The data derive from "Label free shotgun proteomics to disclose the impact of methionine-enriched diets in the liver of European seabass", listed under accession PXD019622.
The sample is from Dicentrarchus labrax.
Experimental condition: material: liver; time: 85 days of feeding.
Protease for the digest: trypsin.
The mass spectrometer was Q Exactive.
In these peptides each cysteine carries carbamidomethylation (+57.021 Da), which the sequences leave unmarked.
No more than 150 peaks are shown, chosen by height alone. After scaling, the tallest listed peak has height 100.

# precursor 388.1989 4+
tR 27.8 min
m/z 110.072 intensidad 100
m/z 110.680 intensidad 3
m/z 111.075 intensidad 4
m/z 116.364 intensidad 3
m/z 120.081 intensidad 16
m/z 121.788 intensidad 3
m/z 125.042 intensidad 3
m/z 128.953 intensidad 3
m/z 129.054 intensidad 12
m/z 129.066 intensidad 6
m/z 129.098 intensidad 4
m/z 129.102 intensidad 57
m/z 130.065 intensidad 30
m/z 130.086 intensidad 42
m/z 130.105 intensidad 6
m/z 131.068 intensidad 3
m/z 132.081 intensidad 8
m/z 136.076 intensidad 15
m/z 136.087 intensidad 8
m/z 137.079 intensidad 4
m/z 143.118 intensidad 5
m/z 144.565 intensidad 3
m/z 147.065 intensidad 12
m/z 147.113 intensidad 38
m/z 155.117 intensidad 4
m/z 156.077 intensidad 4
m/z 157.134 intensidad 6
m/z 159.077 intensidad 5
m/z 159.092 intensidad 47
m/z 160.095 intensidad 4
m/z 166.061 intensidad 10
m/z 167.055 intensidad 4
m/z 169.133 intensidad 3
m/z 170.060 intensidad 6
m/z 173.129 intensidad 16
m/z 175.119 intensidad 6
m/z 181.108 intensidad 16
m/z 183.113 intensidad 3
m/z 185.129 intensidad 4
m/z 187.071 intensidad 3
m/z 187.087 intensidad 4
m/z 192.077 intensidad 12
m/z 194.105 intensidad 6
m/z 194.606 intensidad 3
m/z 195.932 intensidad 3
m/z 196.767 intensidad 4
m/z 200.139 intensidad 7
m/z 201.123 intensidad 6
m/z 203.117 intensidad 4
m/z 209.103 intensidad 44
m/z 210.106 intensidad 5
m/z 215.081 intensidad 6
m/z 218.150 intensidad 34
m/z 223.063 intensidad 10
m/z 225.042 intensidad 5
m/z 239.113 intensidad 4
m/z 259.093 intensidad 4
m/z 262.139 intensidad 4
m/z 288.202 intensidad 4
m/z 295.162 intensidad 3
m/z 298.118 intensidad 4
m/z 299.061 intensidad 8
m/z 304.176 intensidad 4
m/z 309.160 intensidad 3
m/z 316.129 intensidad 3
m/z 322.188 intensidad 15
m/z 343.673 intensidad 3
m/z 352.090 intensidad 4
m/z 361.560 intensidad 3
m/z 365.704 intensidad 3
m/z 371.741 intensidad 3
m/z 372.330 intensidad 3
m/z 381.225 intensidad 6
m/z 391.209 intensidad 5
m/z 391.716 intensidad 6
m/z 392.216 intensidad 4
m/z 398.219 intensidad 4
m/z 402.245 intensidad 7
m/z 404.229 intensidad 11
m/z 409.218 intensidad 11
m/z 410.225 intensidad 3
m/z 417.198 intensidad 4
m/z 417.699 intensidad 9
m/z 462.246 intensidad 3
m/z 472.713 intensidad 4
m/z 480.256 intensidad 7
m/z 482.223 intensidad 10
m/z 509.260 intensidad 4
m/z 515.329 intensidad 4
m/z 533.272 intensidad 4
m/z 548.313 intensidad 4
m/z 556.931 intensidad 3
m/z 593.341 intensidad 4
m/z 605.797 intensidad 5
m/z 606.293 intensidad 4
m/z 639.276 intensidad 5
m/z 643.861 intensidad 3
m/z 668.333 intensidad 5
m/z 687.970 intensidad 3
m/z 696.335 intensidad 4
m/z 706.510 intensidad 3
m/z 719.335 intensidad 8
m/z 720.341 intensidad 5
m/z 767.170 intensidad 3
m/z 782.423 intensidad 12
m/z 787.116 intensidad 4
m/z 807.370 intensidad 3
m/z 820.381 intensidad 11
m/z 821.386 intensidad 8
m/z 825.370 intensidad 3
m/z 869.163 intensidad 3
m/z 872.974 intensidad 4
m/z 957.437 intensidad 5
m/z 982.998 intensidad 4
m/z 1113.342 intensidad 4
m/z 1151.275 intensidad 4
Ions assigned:
m/z 147.11: y1
m/z 218.15: y2
m/z 404.23: y3
m/z 533.27: y4
m/z 719.34: y6
m/z 820.38: y7
m/z 957.44: y8
m/z 185.13: b2
m/z 322.19: b3
m/z 409.22: b4
m/z 593.34: b6
m/z 365.70: b7^2+
m/z 509.26: b10^2+
m/z 129.10: y1-H2O
m/z 130.09: y1-NH3
m/z 200.14: y2-H2O
m/z 201.12: y2-NH3
m/z 194.11: y3-NH3^2+
m/z 605.80: y11-H2O^2+
m/z 304.18: b3-H2O
m/z 391.21: b4-H2O
m/z 157.13: a2
m/z 381.23: a4
m/z 159.08: internal-TG
m/z 181.11: internal-AH-CO
m/z 187.07: internal-GE
m/z 209.10: internal-AH
m/z 239.11: internal-HT
m/z 259.09: internal-EE
m/z 298.12: internal-EW-H2O
m/z 316.13: internal-EW
m/z 110.07: Imm-H
m/z 159.09: Imm-W
m/z 111.08: Imm-H M+1
m/z 130.11: y1-H2O M+1
m/z 160.10: Imm-W M+1
m/z 210.11: internal-AH M+1
m/z 410.23: b4 M+1
m/z 606.29: y11-H2O^2+ M+1
m/z 720.34: y6 M+1
m/z 821.39: y7 M+1
Candidate peptides: {"LAHSLAHTGEEWAK": "confident"}
Mods: none; Molecular formula: C69H104N20O21; Monoisotopic mass: 1548.7685 Da; Share of listed intensity explained: 57%; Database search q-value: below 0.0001; From protein: Phospholipase B-like (plbd1a, A0A8C4EM23); Organism: Dicentrarchus labrax; Observed mass: 1548.766 Da